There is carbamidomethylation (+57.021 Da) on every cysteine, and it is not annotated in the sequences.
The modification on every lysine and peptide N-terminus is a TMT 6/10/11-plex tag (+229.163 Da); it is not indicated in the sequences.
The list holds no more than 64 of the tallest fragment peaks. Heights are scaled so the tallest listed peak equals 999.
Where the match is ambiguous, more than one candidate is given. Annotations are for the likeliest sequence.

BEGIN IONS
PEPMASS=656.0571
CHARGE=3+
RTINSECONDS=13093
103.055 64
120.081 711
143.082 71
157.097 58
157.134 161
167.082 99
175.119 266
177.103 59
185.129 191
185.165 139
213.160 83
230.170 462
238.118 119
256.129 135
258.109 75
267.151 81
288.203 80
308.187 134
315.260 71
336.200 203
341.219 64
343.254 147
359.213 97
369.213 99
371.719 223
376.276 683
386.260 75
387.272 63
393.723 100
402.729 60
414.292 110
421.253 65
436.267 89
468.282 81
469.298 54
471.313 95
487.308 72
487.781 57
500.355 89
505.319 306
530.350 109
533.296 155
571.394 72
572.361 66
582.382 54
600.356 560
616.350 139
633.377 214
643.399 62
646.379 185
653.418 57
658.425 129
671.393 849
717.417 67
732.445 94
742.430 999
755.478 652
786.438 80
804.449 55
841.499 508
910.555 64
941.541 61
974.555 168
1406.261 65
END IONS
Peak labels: 175.119 (y1) | 288.203 (y2) | 387.272 (y3) | 500.355 (y4) | 571.394 (y5) | 658.425 (y6) | 755.478 (y7) | 941.541 (y9) | 343.254 (b1) | 414.292 (b2) | 471.313 (b3) | 600.356 (b4) | 671.393 (b5) | 742.430 (b6) | 841.499 (b7) | 315.260 (a1) | 572.361 (a4) | 643.399 (a5) | 143.082 (internal AA) | 157.134 (internal LA-CO) | 185.129 (internal LA) | 185.165 (internal VL-CO) | 213.160 (internal VL) | 238.118 (internal PSA-H2O) | 256.129 (internal PSA) | 258.109 (internal AGE) | 369.213 (internal PSAL) | 468.282 (internal PSALV) | 230.170 (cleaved tag)
Peptide matches:
* LAGEAAVLAADPSALVLR, probability 0.99
Mods: only the fixed ones
Theoretical neutral mass: 1965.1462 Da
Error: +1.7 ppm
Cleavages seen: 15 of 17
Observed mass: 1965.149 Da
Residues whose order the peaks leave open: L8-A9, A10-D11
Looks chimeric with: VGM(ox)LASLGFLVQEK (3+, m/z 656.06): 376.276 (y1) | 386.260 (b2) | 505.319 (y2) | 533.296 (b3) | 633.377 (y3) | 646.379 (b4) | 717.417 (b5) | 732.445 (y4) | 804.449 (b6) | 974.555 (b8)

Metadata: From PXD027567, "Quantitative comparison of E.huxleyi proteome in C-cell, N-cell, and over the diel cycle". Sample species: Emiliania huxleyi. Protease for the digest: trypsin. Spectra from Q Exactive HF, fragmentation method HCD.